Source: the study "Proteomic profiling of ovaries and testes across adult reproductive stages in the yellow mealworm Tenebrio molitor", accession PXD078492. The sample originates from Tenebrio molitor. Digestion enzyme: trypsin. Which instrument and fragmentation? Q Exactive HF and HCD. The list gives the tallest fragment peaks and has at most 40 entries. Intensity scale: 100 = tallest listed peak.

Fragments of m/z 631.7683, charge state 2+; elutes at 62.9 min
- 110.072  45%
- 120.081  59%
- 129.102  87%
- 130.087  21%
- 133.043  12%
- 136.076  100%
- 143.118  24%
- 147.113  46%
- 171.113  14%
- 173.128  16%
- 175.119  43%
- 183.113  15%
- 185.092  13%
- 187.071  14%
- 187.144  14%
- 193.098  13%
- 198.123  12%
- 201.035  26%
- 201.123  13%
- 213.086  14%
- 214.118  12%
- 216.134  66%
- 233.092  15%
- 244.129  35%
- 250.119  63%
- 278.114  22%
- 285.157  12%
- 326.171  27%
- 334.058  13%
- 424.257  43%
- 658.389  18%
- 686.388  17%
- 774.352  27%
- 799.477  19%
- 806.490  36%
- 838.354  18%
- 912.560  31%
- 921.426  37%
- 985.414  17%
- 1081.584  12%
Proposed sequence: NYFNC(+57.02)LM(+15.99)ER
Certainty: 90%
Calculated monoisotopic mass: 1261.5220 Da; Share of listed intensity explained: 35%; Backbone bonds with an ion: 3 of 8; Taxon: Tenebrio molitor; Neutral mass: 1261.522 Da
Peak assignments: 175.119 is y1, 838.354 is y6, 985.414 is y7, 278.114 is b2, 774.352 is y6-CH4SO, 921.426 is y7-CH4SO, 250.119 is a2, 120.081 is immonium F, 133.043 is immonium C(cam), 136.076 is immonium Y